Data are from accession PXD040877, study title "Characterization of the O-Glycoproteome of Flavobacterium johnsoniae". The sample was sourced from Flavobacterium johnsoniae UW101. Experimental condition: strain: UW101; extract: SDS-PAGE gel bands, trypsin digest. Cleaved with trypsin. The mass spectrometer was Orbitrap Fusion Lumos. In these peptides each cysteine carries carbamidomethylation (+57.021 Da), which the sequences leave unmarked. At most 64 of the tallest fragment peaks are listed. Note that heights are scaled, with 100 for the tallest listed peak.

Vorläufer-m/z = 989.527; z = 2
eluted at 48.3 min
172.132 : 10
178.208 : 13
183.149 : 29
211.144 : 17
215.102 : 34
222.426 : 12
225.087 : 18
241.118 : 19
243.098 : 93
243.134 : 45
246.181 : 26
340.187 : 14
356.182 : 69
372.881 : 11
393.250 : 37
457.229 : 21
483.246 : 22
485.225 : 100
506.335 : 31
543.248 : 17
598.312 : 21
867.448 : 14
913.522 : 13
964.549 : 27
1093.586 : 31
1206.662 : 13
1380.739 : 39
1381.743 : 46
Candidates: {"[+42.0106]-AELEISSIESGSQVLFVK": "high"}
PTMs: acetylation on the N-terminus; Formula: C88H144N20O31; Calculated mass: 1977.0306 Da; Share of listed intensity explained: 77%; Cleavages seen: 9 of 17; Species: Flavobacterium johnsoniae; Neutral mass: 1977.039 Da; Order not fixed by the main ion series: A1-E2, S6-I8, S10-V14, V17-K18
Ion assignments: 215.102 is a2, 225.087 is b2-H2O, 243.098 is b2, 243.134 is EL internal, 246.181 is y2, 356.182 is b3, 393.250 is y3, 457.229 is a4, 485.225 is b4, 506.335 is y4, 598.312 is b5, 867.448 is b8-H2O, 964.549 is y9, 1093.586 is y10, 1380.739 is y13, 1381.743 is y13 isotope